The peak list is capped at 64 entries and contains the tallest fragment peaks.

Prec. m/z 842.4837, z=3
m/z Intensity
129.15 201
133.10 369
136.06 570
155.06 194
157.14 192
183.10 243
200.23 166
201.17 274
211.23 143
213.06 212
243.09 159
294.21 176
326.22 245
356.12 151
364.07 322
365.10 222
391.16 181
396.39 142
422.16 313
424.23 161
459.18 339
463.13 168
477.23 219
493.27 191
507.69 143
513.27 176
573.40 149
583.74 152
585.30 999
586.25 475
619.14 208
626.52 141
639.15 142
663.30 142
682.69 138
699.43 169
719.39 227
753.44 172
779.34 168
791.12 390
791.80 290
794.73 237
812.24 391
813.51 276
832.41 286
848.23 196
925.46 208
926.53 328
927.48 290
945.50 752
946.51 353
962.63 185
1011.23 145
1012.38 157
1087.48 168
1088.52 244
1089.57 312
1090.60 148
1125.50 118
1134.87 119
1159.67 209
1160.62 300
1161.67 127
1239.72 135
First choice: EAYLIGKGLPPVQAYLNIPDIIK
Conf.: probable, 90%
Monoisotopic mass: 2524.4305 Da | Precursor error: -0.5 ppm | Matched intensity: 41% | Bond coverage: 10 of 22 | Protein match: Pyruvate carboxylase (LOC108715122, A0A1L8GCZ4) | Protein's organism: Xenopus laevis | Measured neutral mass: 2524.429 Da | Specificity: one end was not made by the enzyme
Labelled peaks: 136.06 imm Y; 201.17 b2; 243.09 y2-NH3; 364.07 b3; 459.18 b4-H2O; 477.23 b4; 585.30 y5; 586.25 y5 13C; 719.39 b14++; 791.12 y14++; 812.24 y7; 832.41 b8; 925.46 y8; 945.50 b9; 946.51 b9 13C; 1088.52 y9; 1159.67 y10

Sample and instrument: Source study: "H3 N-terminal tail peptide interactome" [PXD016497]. Material from Xenopus laevis was analysed. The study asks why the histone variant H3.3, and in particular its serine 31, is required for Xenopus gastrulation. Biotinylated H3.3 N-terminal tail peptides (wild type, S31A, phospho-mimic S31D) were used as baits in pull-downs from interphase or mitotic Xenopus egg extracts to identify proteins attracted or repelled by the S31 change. Conditions of this sample: material: egg extract; extract: biotinylated H3.3 N-terminal tail peptide pull-down, streptavidin beads. The protein sample was treated with trypsin for digestion. How were the spectra acquired? On Orbitrap Fusion, using HCD. Expect fragment mass errors of up to 0.5 m/z.